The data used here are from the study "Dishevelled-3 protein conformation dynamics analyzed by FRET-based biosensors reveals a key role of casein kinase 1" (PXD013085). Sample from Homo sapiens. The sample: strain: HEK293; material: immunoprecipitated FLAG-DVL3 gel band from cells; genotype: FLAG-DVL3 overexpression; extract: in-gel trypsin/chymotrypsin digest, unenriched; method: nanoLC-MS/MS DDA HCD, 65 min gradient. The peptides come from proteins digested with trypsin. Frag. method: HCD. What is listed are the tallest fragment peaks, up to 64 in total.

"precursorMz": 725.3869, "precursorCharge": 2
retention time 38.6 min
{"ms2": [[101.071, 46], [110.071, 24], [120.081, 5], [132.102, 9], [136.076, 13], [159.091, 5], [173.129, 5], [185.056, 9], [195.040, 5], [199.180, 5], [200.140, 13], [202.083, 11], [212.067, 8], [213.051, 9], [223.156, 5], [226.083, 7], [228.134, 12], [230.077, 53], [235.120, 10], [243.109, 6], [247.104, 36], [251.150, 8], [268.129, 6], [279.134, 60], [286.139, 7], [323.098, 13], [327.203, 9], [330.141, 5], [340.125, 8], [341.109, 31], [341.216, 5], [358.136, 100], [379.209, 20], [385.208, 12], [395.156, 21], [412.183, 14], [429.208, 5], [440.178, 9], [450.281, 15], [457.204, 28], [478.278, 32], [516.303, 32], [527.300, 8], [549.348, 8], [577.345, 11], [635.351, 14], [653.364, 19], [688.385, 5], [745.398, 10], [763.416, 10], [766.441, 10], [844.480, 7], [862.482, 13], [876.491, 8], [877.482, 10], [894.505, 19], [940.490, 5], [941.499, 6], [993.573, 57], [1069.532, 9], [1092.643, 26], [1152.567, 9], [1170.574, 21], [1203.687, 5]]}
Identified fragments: 132.102: y1, 516.303: y5, 653.364: y6, 766.441: y7, 894.505: y8, 993.573: y9, 1092.643: y10, 230.077: b2, 358.136: b3, 457.204: b4, 635.351: y6-H2O, 876.491: y8-H2O, 877.482: y8-NH3, 212.067: b2-H2O, 213.051: b2-NH3, 340.125: b3-H2O, 341.109: b3-NH3, 440.178: b4-NH3, 202.083: a2, 330.141: a3, 429.208: a4, 200.140: internal QV-CO, 223.156: internal LH-CO, 228.134: internal QV, 235.120: internal HP, 243.109: internal NQ, 251.150: internal LH, 268.129: internal PST-H2O, 286.139: internal PST, 327.203: internal QVV, 341.216: internal VQL, 379.209: internal QLH, 385.208: internal PSTV, 478.278: internal VQLH, 101.071: imm Q, 110.071: imm H
Potential peptides:
1. DNQVVQLHPSTVL (prob. 0.99)
Mods: none | Elemental formula: C63H104N18O21 | Precursor mass error: -2.1 ppm | Matched intensity: 67% | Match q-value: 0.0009 | Protein's organism: Homo sapiens | Residues the ladder does not order: D1-N2, P9-V12